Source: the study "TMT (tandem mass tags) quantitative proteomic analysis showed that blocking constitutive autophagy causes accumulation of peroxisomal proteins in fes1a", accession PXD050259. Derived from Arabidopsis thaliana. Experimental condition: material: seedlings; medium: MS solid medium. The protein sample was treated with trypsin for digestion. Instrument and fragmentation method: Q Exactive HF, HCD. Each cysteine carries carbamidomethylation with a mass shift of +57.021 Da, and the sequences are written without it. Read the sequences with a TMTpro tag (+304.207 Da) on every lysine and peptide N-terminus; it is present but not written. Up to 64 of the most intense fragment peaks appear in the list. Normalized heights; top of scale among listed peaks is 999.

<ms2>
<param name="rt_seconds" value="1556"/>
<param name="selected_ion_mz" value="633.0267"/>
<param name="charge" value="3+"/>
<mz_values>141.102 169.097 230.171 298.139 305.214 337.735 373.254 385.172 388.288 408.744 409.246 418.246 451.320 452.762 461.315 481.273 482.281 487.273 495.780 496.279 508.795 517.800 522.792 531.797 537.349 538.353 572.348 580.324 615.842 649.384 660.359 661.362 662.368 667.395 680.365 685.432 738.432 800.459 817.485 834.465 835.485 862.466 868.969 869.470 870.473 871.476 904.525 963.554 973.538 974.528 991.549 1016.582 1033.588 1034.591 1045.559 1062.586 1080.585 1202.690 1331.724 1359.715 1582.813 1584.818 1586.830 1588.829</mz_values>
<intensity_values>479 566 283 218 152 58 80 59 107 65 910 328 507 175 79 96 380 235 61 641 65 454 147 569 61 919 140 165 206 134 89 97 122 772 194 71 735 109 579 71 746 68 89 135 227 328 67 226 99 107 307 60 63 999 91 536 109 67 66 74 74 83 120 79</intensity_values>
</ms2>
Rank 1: RGAIDSSAPAESK - 99%
Mass error: +1.1 ppm | Matched intensity: 78% | Bond coverage: 9 of 12 | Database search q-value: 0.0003 | Residues the ladder does not order: G2-D5
Annotated peaks: {"internal AP-CO": 141.102, "internal AP": 169.097, "internal PAE": 298.139, "tag ion": 305.214, "internal PAES": 385.172, "b5 2+": 409.246, "y5 2+": 418.246, "y1": 451.320, "b6 2+": 452.762, "b1": 461.315, "b7-H2O 2+": 487.273, "b7 2+": 496.279, "b8-H2O 2+": 522.792, "b8 2+": 531.797, "y2": 538.353, "b3-NH3": 572.348, "b9 2+": 580.324, "b10 2+": 615.842, "y3-H2O": 649.384, "y3": 667.395, "b11 2+": 680.365, "b4-NH3": 685.432, "y4": 738.432, "b5-NH3": 800.459, "b5": 817.485, "y5": 835.485, "b6": 904.525, "a7": 963.554, "b7-H2O": 973.538, "b7-NH3": 974.528, "b7": 991.549, "a8": 1034.591, "b8-NH3": 1045.559, "b8": 1062.586, "y8": 1080.585, "a11": 1331.724, "b11": 1359.715}